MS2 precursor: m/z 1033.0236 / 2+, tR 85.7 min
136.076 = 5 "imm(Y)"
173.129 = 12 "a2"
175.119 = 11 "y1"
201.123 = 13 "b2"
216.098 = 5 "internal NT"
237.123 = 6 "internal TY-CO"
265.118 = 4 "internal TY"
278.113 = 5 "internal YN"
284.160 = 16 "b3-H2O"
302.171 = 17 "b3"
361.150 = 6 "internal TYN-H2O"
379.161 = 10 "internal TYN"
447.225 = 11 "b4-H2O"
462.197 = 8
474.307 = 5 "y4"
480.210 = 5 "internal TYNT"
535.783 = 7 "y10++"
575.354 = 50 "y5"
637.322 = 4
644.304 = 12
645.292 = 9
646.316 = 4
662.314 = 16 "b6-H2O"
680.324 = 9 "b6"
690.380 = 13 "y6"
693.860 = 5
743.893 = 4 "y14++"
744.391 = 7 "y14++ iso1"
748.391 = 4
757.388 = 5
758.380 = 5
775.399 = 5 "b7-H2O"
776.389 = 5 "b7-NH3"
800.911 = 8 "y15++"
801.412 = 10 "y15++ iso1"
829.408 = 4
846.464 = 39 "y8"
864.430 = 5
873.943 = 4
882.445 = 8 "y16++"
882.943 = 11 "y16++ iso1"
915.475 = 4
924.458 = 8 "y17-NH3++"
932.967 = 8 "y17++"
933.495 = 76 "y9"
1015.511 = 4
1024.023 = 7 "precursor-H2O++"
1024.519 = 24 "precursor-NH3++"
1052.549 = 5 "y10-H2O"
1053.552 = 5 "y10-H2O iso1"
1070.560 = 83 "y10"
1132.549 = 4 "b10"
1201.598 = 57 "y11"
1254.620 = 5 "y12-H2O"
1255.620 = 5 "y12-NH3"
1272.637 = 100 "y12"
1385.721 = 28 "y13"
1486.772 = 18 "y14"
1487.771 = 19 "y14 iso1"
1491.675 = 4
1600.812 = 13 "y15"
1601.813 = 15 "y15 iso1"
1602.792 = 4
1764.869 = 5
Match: SLTYNTIAMHSGVDTSVLR
Conf.: 99%
Modifications: none
Molecular formula: C88H145N25O30S
Theoretical neutral mass: 2064.0310 Da
Precursor error: +0.8 ppm
Intensity explained: 90%
Backbone bonds with an ion: 14 of 18
From protein: Sestrin-2 (SESN2, P58004)
Organism: Homo sapiens
Observed mass: 2064.033 Da
Cleavage: one end was not made by the enzyme
Residues the ladder does not order: S1-L2, G12-V13, S16-L18

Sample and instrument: The material is from Homo sapiens. Sample details: strain: HepG2; material: cell lysate; extract: anti-Flag pull-down; time: 24 h after adenovirus. Peptides were generated by digestion with trypsin. Fragment spectra were generated by HCD and measured on Orbitrap Fusion.